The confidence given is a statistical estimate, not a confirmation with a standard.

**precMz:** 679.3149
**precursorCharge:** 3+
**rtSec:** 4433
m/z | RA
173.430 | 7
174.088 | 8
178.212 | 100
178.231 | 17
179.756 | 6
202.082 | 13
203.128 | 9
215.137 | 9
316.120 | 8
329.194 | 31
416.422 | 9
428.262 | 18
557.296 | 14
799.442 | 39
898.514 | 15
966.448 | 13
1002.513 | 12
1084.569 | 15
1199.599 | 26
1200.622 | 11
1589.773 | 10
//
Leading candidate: NSNMGFWDDAVK(gg)EVGPR
Est. probability: 0.99
Alternatives: none close
Precursor mass error: +0.5 ppm | Bond coverage: 9 of 16 | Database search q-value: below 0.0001 | From protein: GRB10-interacting GYF protein 2 (GIGYF2, Q6Y7W6) | Residues: 1073-1089 | Taxon: Homo sapiens | Observed mass: 2034.923 Da
Labelled peaks: a2 (174.088), b2 (202.082), y3 (329.194), y4 (428.262), y5 (557.296), y6 (799.442), y7 (898.514), y9 (1084.569), y10 (1199.599), y13 (1589.773)

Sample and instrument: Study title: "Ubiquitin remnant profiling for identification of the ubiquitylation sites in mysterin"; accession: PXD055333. The sample analysed here came from Homo sapiens. Experimental condition: strain: HEK293T; material: cells; genotype: mysterin RING finger and ATPase mutant (H4014N/K2426A/K2775A) overexpression; extract: K-ε-GG ubiquitin remnant peptide enrichment. enzyme=trypsin. The mass spectrometer used was Orbitrap Fusion Lumos, with HCD as the fragmentation method.